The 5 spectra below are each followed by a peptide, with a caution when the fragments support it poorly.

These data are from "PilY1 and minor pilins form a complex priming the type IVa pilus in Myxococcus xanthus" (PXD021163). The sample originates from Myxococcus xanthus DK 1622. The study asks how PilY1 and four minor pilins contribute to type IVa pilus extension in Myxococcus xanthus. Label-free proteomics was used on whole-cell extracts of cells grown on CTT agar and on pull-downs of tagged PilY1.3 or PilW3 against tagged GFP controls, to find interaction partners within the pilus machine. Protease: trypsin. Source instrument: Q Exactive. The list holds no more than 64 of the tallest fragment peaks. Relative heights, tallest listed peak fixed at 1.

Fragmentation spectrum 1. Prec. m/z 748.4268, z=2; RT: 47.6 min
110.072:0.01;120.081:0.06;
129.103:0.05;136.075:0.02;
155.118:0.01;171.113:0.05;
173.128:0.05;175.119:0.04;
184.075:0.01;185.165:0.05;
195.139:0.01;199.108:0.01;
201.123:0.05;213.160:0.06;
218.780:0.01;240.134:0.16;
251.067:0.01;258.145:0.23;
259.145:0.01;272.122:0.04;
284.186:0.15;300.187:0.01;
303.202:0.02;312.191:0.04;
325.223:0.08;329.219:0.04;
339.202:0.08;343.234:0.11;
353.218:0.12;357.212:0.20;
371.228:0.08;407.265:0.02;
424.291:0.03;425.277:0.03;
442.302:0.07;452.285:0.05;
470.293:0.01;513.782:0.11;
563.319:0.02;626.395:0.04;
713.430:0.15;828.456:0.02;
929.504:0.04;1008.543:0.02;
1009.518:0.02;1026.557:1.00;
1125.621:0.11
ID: IGSIVPTDSPLQLR
Posterior probability: 99%
Intensity explained: 81%
Peak annotations: 1026.557 (y9), 258.145 (b3), 357.212 (internal GSIV), 240.134 (b3-18), 713.430 (y6), 353.218 (b4-18), 1125.621 (y10), 513.782 (y9(2+)), 343.234 (a4), 339.202 (internal PLQ), 371.228 (b4), 442.302 (a5), 213.160 (internal IV), 452.285 (b5-18), 171.113 (b2), 185.165 (internal IV-28), 173.128 (internal SI-28), 201.123 (internal SI), 175.119 (y1), 929.504 (y8), 626.395 (y5), 563.319 (y10(2+)), 1008.543 (y9-18), 828.456 (y7), 470.293 (b5), 199.108 (internal PT)

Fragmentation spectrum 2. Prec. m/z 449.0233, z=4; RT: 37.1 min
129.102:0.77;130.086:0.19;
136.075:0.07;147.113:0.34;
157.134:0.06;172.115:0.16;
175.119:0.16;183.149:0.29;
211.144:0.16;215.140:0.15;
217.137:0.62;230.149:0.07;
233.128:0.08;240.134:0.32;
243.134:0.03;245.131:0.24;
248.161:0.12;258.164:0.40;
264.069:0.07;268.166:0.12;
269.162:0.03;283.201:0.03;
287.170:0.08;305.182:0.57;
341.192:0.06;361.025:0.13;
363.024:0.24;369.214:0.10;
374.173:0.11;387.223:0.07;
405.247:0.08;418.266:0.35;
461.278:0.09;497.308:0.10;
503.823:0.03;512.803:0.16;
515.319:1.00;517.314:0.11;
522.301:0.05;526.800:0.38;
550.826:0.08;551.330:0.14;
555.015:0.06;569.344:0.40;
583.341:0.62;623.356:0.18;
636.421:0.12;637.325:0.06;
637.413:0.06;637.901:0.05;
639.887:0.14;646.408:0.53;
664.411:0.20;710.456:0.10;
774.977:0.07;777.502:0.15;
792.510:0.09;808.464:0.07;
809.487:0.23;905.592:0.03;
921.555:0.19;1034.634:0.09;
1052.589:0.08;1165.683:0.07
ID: MLEKPSRPLIIPLGTK
Posterior probability: 70%
Not ruled out: MLEKPSRPLLIPLGTK (30%)
The I/L forms fit the peaks equally well.
Peak annotations, taking the likeliest candidate: 515.319 (y5), 129.102 (y1-18), 217.137 (a2), 583.341 (b10(2+)), 305.182 (y3), 646.408 (y12(2+)), 258.164 (y5(2+)), 526.800 (b9(2+)), 418.266 (y4), 147.113 (y1), 183.149 (internal PL-28), 245.131 (b2), 664.411 (internal PSRPLI), 130.086 (y1-17), 211.144 (internal PL), 215.140 (internal LE-28), 551.330 (internal PSRPL), 639.887 (b11(2+)), 248.161 (y2), 268.166 (internal PLG), 374.173 (b3), 369.214 (internal PLGT), 710.456 (y13(2+)), 497.308 (y5-18), 1052.589 (b9), 287.170 (y3-18), 774.977 (y14(2+)), 1165.683 (b10), 230.149 (y2-18), 341.192 (internal PSR), 637.901 (y12-17(2+)), 243.134 (internal LE)

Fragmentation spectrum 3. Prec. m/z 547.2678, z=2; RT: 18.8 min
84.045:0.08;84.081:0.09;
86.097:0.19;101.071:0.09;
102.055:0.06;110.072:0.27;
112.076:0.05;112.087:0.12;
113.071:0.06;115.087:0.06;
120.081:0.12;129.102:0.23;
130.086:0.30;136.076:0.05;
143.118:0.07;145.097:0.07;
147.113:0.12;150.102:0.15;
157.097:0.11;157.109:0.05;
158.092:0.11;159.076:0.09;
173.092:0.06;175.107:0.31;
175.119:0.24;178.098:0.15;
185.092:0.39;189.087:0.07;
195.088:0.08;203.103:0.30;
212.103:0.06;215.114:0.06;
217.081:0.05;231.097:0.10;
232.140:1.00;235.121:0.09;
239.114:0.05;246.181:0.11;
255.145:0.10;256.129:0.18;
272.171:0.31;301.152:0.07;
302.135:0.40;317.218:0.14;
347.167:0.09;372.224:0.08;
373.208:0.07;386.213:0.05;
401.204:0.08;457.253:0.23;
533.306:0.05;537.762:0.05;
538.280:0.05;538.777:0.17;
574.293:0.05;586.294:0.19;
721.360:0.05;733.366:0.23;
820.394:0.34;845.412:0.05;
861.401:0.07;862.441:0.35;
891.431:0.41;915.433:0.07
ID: TTASFEANPR
Posterior probability: 99%
Intensity explained: 40%
Peak annotations: 891.431 (y8), 185.092 (b2-18), 820.394 (y7), 272.171 (y2), 175.107 (a2), 203.103 (b2), 175.119 (y1), 457.253 (y4), 733.366 (y6), 586.294 (y5), 256.129 (b3-18), 112.087 (R-17 immonium), 120.081 (F immonium), 158.092 (y1-17), 255.145 (y2-17), 84.045 (E-18 immonium), 102.055 (E immonium), 157.109 (y1-18), 386.213 (y3)

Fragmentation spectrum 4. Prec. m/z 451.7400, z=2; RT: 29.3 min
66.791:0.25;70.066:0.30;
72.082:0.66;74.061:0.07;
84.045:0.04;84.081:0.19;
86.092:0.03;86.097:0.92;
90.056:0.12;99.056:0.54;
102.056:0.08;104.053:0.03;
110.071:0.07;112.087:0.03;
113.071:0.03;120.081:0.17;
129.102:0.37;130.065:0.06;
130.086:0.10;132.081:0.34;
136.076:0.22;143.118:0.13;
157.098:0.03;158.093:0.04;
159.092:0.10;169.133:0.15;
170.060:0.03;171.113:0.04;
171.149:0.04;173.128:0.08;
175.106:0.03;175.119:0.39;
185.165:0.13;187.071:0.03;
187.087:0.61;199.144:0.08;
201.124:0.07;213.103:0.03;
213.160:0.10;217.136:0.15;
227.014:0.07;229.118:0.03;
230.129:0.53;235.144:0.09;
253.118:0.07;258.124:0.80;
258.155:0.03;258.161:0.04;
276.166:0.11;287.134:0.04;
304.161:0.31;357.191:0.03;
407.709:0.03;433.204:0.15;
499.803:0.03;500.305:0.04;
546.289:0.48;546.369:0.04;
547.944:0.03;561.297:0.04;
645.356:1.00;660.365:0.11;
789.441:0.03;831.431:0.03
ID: AWVIEER
Posterior probability: 99%
Intensity explained: 54%
Peak annotations: 645.356 (y5), 86.097 (L/I immonium), 258.124 (b2), 72.082 (V immonium), 230.129 (a2), 546.289 (y4), 175.119 (y1), 304.161 (y2), 433.204 (y3), 185.165 (internal VI-28), 159.092 (W immonium), 213.160 (internal VI), 102.056 (E immonium), 287.134 (y2-17), 158.093 (y1-17), 84.045 (E-18 immonium), 357.191 (b3), 112.087 (R-17 immonium), 831.431 (y6), 407.709 (y6-17(2+))

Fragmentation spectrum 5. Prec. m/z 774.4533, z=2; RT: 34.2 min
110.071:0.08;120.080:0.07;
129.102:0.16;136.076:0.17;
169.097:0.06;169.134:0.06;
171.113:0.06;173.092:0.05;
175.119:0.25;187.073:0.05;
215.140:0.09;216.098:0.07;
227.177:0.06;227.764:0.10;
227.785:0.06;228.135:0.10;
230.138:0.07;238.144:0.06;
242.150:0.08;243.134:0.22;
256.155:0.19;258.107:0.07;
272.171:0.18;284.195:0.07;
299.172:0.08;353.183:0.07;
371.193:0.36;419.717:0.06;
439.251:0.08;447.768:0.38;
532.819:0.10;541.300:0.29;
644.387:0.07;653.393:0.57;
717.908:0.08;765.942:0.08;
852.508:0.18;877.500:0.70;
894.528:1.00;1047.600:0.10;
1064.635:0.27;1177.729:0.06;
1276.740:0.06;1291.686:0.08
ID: LEQLGIPAGQLRPR
Posterior probability: 99%
Intensity explained: 75%
Peak annotations: 894.528 (y8), 877.500 (y8-17), 653.393 (y12(2+)), 447.768 (y8(2+)), 371.193 (b3), 541.300 (b5), 1064.635 (y10), 175.119 (y1), 243.134 (b2), 272.171 (y2), 1047.600 (y10-17), 532.819 (y10(2+)), 215.140 (a2), 717.908 (y13(2+)), 299.172 (internal QLG), 439.251 (y8-17(2+)), 765.942 (precursor-17(2+)), 242.150 (internal QL), 258.107 (internal EQ), 353.183 (b3-18), 284.195 (internal LGI), 169.097 (internal PA), 1276.740 (b12), 171.113 (internal LG)